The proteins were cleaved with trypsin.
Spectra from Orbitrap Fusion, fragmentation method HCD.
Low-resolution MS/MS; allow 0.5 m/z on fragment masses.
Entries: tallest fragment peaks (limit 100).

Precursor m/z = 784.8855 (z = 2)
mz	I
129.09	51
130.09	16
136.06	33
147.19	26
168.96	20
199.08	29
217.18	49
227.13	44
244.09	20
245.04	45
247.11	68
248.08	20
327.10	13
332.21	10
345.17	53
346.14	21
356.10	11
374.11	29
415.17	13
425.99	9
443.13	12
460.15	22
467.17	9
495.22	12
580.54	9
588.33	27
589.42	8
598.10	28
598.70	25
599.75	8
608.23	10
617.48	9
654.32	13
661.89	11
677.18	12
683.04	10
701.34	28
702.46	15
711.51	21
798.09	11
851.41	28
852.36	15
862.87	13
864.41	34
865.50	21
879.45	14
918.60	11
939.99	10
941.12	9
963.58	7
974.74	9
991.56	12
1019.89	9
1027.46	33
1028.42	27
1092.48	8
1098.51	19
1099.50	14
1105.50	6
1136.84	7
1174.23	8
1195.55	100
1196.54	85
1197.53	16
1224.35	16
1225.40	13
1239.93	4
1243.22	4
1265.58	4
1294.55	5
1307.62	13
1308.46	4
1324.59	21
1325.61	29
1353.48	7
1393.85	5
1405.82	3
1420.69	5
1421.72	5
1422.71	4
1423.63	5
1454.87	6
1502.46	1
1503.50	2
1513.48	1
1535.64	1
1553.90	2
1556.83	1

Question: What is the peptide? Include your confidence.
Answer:
- FPEPAYYLQDPTK: 99%

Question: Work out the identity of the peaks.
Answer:
- 1195.55: y10
- 1196.54: y10 isotope
- 345.17: y3
- 129.09: y1-18
- 217.18: a2
- 245.04: b2
- 227.13: b2-18
- 864.41: y7
- 1027.46: y8
- 136.06: imm(Y)
- 374.11: b3
- 701.34: y6
- 1028.42: y8 isotope
- 588.33: y5
- 147.19: y1
- 460.15: y4
- 865.50: y7 isotope
- 1324.59: y11
- 711.51: y12^2+
- 248.08: y2
- 1098.51: y9
- 702.46: y6 isotope
- 1099.50: y9 isotope
- 327.10: y3-18
- 1307.62: y11-17
- 443.13: y4-17 or a4
- 356.10: b3-18
- 589.42: y5 isotope
- 1092.48: b9-17
- 963.58: b8-18
- 1421.72: y12
- 1308.46: y11-17 isotope